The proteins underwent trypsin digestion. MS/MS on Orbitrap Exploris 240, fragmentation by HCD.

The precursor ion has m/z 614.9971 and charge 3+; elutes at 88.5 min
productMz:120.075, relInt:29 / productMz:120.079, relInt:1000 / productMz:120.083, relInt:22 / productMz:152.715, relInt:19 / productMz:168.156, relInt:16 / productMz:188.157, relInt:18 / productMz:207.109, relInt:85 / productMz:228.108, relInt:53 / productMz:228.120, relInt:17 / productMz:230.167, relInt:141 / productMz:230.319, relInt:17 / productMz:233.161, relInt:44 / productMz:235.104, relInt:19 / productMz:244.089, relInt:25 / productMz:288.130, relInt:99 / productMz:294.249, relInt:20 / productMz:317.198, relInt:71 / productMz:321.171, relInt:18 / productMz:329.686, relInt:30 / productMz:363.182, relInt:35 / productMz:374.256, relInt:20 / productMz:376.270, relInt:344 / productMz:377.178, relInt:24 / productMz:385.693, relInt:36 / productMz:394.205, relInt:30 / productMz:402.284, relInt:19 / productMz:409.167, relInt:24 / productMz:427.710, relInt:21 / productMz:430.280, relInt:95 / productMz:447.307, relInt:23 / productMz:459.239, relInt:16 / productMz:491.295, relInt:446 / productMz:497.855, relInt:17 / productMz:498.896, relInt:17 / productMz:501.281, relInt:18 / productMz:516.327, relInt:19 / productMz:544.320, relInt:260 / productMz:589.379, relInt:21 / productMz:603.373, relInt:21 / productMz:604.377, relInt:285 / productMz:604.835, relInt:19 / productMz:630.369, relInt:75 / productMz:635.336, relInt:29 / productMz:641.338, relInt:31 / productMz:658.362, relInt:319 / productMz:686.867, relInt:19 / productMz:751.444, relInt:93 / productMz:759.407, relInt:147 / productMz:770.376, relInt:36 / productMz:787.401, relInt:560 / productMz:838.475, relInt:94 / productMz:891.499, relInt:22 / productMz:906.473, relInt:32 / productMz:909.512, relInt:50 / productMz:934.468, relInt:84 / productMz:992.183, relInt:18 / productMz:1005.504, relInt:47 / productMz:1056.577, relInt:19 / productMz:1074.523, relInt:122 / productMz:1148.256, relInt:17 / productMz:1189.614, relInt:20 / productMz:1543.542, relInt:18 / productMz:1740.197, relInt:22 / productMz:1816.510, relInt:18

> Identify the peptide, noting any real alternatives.
[+229.1629]-SLNNQ[+0.9840]FASFIDK[+229.1629]
Conf.: 99%

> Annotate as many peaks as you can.
120.08 (imm(F)) | 207.11 (internal SF-CO) | 230.17 (whole tag) | 235.10 (internal SF) | 244.09 (internal NQ[+0.9840]) | 317.20 (b1) | 376.27 (y1) | 402.28 (a2) | 430.28 (b2) | 491.30 (y2) | 516.33 (a3) | 544.32 (b3) | 604.38 (y3) | 630.37 (a4) | 641.34 (b4-NH3) | 658.36 (b4) | 751.44 (y4) | 759.41 (a5) | 770.38 (b5-NH3) | 787.40 (b5) | 838.48 (y5) | 891.50 (y6-H2O) | 906.47 (a6) | 909.51 (y6) | 934.47 (b6) | 1005.50 (b7) | 1056.58 (y7) | 1074.52 (b8-H2O)

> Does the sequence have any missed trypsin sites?
None.

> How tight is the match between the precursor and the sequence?
Error -12.7 ppm vs. calculated m/z 615.0049.